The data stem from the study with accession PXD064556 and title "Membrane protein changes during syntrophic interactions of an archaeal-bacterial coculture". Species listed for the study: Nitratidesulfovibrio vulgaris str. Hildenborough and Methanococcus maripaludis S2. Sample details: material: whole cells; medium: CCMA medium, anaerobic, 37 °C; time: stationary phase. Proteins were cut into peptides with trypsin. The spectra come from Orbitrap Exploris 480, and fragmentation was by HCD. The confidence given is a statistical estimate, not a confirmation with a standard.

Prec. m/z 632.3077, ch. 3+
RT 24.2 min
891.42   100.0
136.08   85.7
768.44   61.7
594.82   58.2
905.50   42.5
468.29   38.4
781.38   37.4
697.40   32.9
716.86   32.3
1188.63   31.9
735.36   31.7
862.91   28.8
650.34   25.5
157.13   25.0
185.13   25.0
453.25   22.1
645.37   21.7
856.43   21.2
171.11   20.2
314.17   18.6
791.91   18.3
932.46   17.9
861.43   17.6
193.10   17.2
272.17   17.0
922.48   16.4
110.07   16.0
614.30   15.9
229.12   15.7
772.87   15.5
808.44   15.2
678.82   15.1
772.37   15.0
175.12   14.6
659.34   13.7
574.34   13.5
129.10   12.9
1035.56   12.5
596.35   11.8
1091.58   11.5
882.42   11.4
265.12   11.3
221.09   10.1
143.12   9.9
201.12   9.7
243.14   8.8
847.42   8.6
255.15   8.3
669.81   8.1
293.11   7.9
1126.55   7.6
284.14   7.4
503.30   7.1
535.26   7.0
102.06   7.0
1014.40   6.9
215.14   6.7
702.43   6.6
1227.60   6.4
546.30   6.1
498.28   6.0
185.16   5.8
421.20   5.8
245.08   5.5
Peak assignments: y1 at 175.12; y2 at 272.17; y4 at 468.29; y5 at 596.35; y6 at 697.40; y7 at 768.44; y8 at 905.50; y8²⁺ at 453.25; y9 at 1091.58; y9²⁺ at 546.30; y10 at 1188.63; y10²⁺ at 594.82; y11²⁺ at 659.34; y12²⁺ at 716.86; y13²⁺ at 781.38; y14²⁺ at 862.91; y15²⁺ at 891.42; b2 at 171.11; y2-NH3 at 255.15; y11-H2O²⁺ at 650.34; y13-H2O²⁺ at 772.37; y15-H2O²⁺ at 882.42; a2 at 143.12; int GY-CO at 193.10; int GY at 221.09; int ED at 245.08; int YE-CO at 265.12; int PW at 284.14; int YE at 293.11; int PWH at 421.20; immonium E at 102.06; immonium H at 110.07; immonium Y at 136.08; y13-H2O²⁺+i at 772.87
Proposed peptide: IGYEDEPWHATQPVPR (90%)
Theoretical neutral mass: 1893.9010 Da | Explained intensity: 67% | Backbone bonds with an ion: 14 of 15 | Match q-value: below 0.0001 | Measured neutral mass: 1893.901 Da | Stretches of unproven order: P13-V14